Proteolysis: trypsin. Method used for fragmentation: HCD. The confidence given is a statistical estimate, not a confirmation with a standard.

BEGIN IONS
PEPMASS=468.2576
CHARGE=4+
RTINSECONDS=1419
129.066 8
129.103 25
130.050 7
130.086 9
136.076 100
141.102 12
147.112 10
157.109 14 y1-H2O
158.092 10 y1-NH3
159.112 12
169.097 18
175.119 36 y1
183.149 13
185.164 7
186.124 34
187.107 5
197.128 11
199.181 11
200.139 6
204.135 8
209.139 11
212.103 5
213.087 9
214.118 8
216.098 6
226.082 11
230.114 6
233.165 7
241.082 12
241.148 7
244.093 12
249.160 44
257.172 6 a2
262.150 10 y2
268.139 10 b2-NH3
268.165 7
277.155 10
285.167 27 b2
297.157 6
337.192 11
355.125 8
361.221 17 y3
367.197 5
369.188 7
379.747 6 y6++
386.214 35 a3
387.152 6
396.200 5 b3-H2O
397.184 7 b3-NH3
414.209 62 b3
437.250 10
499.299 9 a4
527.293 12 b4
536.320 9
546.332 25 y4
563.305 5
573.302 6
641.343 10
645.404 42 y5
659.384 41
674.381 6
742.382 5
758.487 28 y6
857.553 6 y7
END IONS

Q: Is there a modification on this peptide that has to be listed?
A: Yes, it carries carbamidomethylation on K12.

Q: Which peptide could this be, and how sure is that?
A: RQEINEENVIVK(cam)VSR - 90%

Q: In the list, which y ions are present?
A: y1, y2, y3, y4, y5, y6 and y7.

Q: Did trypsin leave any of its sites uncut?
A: Missed cleavages: 1; C-terminal to R1.

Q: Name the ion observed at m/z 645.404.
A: m/z 645.404 represents y5, namely the last 5 residues (VKVSR), charge 1+.